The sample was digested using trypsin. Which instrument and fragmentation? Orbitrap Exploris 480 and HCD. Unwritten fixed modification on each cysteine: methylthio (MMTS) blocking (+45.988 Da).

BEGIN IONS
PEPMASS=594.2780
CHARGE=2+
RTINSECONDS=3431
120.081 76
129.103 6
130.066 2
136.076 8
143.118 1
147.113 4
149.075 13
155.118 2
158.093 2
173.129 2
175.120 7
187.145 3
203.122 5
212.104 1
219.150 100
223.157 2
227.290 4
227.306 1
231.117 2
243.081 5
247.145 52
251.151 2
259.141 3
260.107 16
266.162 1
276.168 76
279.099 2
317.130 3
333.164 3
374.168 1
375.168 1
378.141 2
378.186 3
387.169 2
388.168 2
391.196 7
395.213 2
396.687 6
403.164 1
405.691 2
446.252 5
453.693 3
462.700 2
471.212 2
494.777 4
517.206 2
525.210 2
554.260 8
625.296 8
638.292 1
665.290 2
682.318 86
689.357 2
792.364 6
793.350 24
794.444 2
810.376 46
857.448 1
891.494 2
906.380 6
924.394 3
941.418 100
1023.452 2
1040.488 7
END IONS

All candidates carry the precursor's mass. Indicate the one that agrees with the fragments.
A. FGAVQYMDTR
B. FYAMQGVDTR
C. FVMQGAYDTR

Answer: C
The b and y ion matches total 4 for A, 4 for B and 13 for C.

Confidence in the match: firm, 99%
Fragment assignments: 175.120 y(1); 276.168 y(2); 391.196 y(3); 554.260 y(4); 625.296 y(5); 682.318 y(6); 810.376 y(7); 405.691 y(7)²⁺; 941.418 y(8); 471.212 y(8)²⁺; 1040.488 y(9); 247.145 b(2); 378.186 b(3); 158.093 y(1)-NH3; 259.141 y(2)-NH3; 374.168 y(3)-NH3; 665.290 y(6)-NH3; 792.364 y(7)-H2O; 793.350 y(7)-NH3; 396.687 y(7)-H2O²⁺; 924.394 y(8)-NH3; 462.700 y(8)-NH3²⁺; 1023.452 y(9)-NH3; 219.150 a(2); 203.122 int. VM-CO; 231.117 int. VM; 260.107 int. MQ; 279.099 int. YD; 317.130 int. MQG; 388.168 int. MQGA; 120.081 imm F; 136.076 imm Y